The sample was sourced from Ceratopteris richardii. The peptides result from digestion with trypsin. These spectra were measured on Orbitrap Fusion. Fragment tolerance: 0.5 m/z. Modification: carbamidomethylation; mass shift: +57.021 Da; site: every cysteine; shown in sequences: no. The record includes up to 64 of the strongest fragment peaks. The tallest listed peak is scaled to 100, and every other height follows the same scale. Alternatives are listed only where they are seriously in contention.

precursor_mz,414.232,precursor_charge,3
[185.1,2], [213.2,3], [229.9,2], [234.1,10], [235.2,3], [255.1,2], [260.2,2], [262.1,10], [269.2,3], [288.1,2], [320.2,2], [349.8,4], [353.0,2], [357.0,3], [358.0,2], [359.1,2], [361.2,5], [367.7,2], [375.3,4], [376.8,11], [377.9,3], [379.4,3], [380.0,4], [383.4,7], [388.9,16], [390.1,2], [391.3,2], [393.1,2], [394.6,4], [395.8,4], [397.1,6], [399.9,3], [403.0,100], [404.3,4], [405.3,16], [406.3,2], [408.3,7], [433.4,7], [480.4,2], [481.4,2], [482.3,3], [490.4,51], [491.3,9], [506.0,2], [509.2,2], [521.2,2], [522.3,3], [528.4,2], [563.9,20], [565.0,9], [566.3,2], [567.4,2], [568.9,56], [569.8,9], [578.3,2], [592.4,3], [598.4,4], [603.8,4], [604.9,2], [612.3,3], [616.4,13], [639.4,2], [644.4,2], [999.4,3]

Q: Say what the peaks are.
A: 234.1 -> a(2), 260.2 -> y(2), 262.1 -> b(2), 320.2 -> y(5)++, 376.8 -> y(6)++, 433.4 -> y(7)++, 490.4 -> y(8)++, 563.9 -> y(9)++, 639.4 -> y(5)

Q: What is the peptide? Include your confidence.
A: NFNIIHNQLK (confidence 99%)